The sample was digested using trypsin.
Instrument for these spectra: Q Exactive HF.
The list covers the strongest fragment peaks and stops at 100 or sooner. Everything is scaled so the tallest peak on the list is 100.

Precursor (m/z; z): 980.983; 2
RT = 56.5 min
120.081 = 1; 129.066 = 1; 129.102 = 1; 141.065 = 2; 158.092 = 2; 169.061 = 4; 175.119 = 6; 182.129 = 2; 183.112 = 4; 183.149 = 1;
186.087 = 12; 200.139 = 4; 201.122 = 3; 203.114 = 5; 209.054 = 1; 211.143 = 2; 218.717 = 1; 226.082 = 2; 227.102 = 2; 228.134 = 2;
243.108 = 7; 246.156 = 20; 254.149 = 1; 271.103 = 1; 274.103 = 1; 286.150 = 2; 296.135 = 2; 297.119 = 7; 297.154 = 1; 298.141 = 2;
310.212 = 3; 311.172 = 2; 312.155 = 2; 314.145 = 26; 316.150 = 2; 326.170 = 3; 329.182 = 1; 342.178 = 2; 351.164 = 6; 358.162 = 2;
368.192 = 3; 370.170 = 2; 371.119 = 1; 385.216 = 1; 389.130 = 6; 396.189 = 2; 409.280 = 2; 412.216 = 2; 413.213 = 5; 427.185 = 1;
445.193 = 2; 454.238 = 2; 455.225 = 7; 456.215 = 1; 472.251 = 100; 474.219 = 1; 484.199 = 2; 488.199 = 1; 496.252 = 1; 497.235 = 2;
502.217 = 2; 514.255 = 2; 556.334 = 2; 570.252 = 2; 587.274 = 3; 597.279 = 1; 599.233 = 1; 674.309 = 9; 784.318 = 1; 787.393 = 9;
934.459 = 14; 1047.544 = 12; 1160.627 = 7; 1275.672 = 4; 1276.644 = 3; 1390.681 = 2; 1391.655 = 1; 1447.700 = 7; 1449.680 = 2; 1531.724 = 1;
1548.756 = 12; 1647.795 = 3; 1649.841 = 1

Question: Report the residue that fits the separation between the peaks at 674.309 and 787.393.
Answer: A residue mass of 113.084, that of leucine or isoleucine (L/I), matches the observed gap of 113.084.

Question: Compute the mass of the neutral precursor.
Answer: 1959.951 Da, calculated as (m/z − 1.00728) × 2.

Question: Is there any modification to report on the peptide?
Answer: No, there is none to report.

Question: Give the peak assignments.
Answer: 175.119 is y1 | 246.156 is y2 | 472.251 is y4 | 587.274 is y5 | 674.309 is y6 | 787.393 is y7 | 934.459 is y8 | 1047.544 is y9 | 1160.627 is y10 | 1390.681 is y12 | 1447.700 is y13 | 1548.756 is y14 | 186.087 is b2 | 314.145 is b3 | 413.213 is b4 | 454.238 is y4-H2O | 455.225 is y4-NH3 | 570.252 is y5-NH3 | 1531.724 is y14-NH3 | 169.061 is b2-NH3 | 296.135 is b3-H2O | 297.119 is b3-NH3 | 396.189 is b4-NH3 | 496.252 is b5-H2O | 497.235 is b5-NH3 | 158.092 is a2 | 286.150 is a3 | 385.216 is a4 | 183.112 is int. VT-H2O | 200.139 is int. QV-CO | 201.122 is int. VT | 227.102 is int. PE | 228.134 is int. QV | 243.108 is int. NQ | 274.103 is int. TGD | 298.141 is int. PEA | 311.172 is int. QVT-H2O | 316.150 is int. LSD | 329.182 is int. QVT | 342.178 is int. NQV | 389.130 is int. TGDD | 120.081 is F immonium

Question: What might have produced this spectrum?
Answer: ANQVTGDDILFLSDPEAR
P(correct): 99%
Alternatives: none

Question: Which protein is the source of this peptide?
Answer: Thioredoxin peroxidase (Aud_005222, A0A8E0QTM6, Aspergillus udagawae), residues 101 to 118 (not unique: other genes encoding it, 2).

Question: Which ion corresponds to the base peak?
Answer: m/z 472.251 corresponds to y4, i.e. the last 4 residues (PEAR), charge 1+.